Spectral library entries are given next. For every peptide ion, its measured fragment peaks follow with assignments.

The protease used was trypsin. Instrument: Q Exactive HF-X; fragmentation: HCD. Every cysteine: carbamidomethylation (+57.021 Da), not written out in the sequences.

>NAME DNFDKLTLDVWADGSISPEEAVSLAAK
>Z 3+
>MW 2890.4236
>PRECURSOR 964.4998
Product m/z	rel_int %	Annotation
101.073	14
107.165	31
120.083	21	immonium F
129.104	19	y1-H2O
130.067	10
133.088	9
136.077	10
147.115	18	y1
159.094	67	immonium W
175.121	12
199.183	20
201.126	22	y2-NH3
216.802	12
227.178	27
229.122	13	LD internal
230.080	10	b2
231.101	18
244.169	25
272.176	12
289.192	10	y3
300.954	15
359.197	17
369.191	11
373.155	10	WAD internal
419.119	11
457.235	15
474.215	28
489.310	21	y5
507.783	23	y10++
551.300	11	y11++
620.301	16
674.348	18	b11++
733.370	12	b6
834.414	11	b7
878.434	9
884.480	9
917.491	12	y9
946.463	11
947.490	33	b8
955.491	14
987.466	11
988.473	17
1002.845	12
1014.563	62	y10
1061.573	9
1062.510	18	b9
1086.559	33
1101.591	100	y11
1103.609	12
1110.035	10
1143.592	17	b10-H2O
1161.592	44	b10
1162.610	28
1214.697	20
1215.655	18
1216.599	17
1228.688	25
1258.634	9
1332.168	9
1347.682	10	b11
1358.716	12	y14
1444.706	14
1473.759	14	y15
1544.799	9	y16
Est. probability: 99%

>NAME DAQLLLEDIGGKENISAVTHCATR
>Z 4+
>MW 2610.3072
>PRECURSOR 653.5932
Product m/z	rel_int %	Annotation
101.073	33	immonium Q
104.055	40
129.104	7
147.115	8
159.079	36	a2
175.122	7	y1
187.074	29	b2
197.131	7
199.183	23
201.126	11
204.101	10
215.142	12
227.179	20
229.122	8
233.099	71
243.136	11
259.096	10
261.094	100
276.164	14
315.134	44	b3
358.166	20	LED internal
373.179	9	y6++
387.193	8
390.138	73
405.204	12
428.220	17	b4
461.212	14
471.258	7
489.207	31
507.240	11	y4
518.290	22
571.969	12	y16+++
596.827	8
602.575	11
602.824	11
610.312	10	y17+++
631.376	11
644.301	13	y5
690.366	9
691.022	32	y19+++
718.408	68
728.719	21	y20+++
745.351	21	y6
758.463	20
766.412	11	y21+++
800.907	28	y15++
803.428	7
817.477	79
837.437	9
844.418	9	y7
857.437	9
857.951	7
900.469	7
914.966	14	y17++
915.462	20	y8
916.549	37
944.564	10
965.502	6
979.488	16	y18++
1002.493	14	y9
1036.029	10	y19++
1045.591	73
1094.547	8
1174.636	19
Est. probability: 99%

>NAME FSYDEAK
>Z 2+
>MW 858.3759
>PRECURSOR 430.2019
Product m/z	rel_int %	Annotation
102.057	18	immonium E
103.056	3
104.055	4
120.083	70	immonium F
129.104	9	y1-H2O
130.089	5	y1-NH3
136.078	31	immonium Y
143.120	18
147.115	10	y1
157.136	4
158.095	3
162.094	6
171.115	50
173.131	4
175.121	12
183.115	8
185.131	4
185.167	36
187.074	12
201.126	11	y2-NH3
207.116	15	a2
211.110	3
213.162	20
215.116	3
218.153	9	y2
229.122	8
230.633	5
232.143	63
235.111	5	b2
235.147	18
245.081	3
260.200	6
263.142	3
272.163	5
284.200	6
286.143	10
300.159	39
300.943	5
329.186	3	y3-H2O
344.161	3
347.166	8
361.187	31
371.232	8
385.212	3
399.229	4
460.257	75
462.222	5	y4
476.217	12
500.279	5
518.288	14
559.327	57
575.285	11
599.338	4
617.358	9
625.291	16	y5
631.300	3
646.324	40
670.355	6
688.371	32
712.322	21	y6
727.383	7
728.381	8
745.394	100
759.406	6
Est. probability: 98%

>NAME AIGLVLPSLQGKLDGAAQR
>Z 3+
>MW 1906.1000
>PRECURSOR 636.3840
Product m/z	rel_int %	Annotation
129.104	5
143.120	8	IG-CO internal
145.099	6
147.115	6
157.136	75	a2
169.099	6
171.115	12	IG internal
173.094	6
175.121	5	y1
185.096	4	PS internal
185.131	29	b2
185.167	7	LV-CO internal
187.110	11
213.162	7	LV internal
215.106	22
225.163	6
242.153	41	b3
270.115	5
270.185	41	GLV internal
275.175	9
280.169	5	LPS-H2O internal
284.201	4	IGL internal
288.123	9
298.144	7
298.181	4	LPS internal
316.155	10
327.243	17	a4
341.223	11
355.237	13	b4
369.182	5
383.271	7	IGLV internal
388.261	8
426.241	6	PSLQ internal
426.313	6	a5
447.588	3
454.309	8	b5
459.299	10
502.283	19	y5
558.370	20
577.833	4
578.834	6	y11++
611.360	4	PSLQGK internal
617.308	7	y6
622.350	5	y12++
627.360	4
657.439	21
661.871	4	y13-H2O++
662.368	6	y13-NH3++
670.877	100	y13++
727.419	45	y14++
730.393	10	y7
770.523	12
776.955	17	y15++
785.408	5
862.008	23	y17++
885.552	25
898.495	4	y9-NH3
915.513	16	y9
956.591	13
1043.574	9	y10
1057.639	14
1172.673	6
1243.687	4	y12
1340.744	22	y13
Est. probability: 99%

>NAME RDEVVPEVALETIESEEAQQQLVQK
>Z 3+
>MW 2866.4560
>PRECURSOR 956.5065
Product m/z	rel_int %	Annotation
106.386	4
129.104	7	y1-H2O
130.088	11	y1-NH3
133.088	16
147.115	27	y1
177.115	5
187.147	4	TI-CO internal
213.090	6
215.142	5	TI internal
227.105	8	PE internal
228.137	7	VQ internal
239.152	4
243.137	8	LE internal
257.127	6	QQ internal
257.163	19	y2-H2O
258.148	32	y2-NH3
275.175	45	y2
326.175	21	VPE internal
344.187	7	LET internal
346.129	4	ESE internal
374.245	50	y3
397.213	12	PEVA internal
462.749	17	b8++
487.330	29	y4
498.268	33	b9++
500.254	10	b4
510.299	6	PEVAL internal
554.811	15	b10++
571.328	8	a5
598.364	6	y5-NH3
599.322	100	b5
615.396	17	y5
619.333	9	b11++
639.343	9	PEVALE internal
660.852	17	b12-H2O++
669.857	14	b12++
717.394	13	b13-H2O++
722.381	11
726.421	8	y6-NH3
728.432	6
743.451	18	y6
825.421	17	b7
854.490	7	y7-NH3
871.514	19	y7
924.489	25	b8
942.548	25	y8
958.507	6
982.524	5
995.528	38	b9
1071.593	20	y9
1108.612	15	b10
1191.608	4
1200.635	10	y10
1237.656	17	b11
1248.139	5
1270.655	5	y11-NH3
1287.672	20	y11
1320.695	10	b12-H2O
1338.709	8	b12
1399.694	6	y12-NH3
1416.712	18	y12
1451.788	8	b13
1580.843	5	b14
1581.846	6	b14 isotope
Est. probability: 99%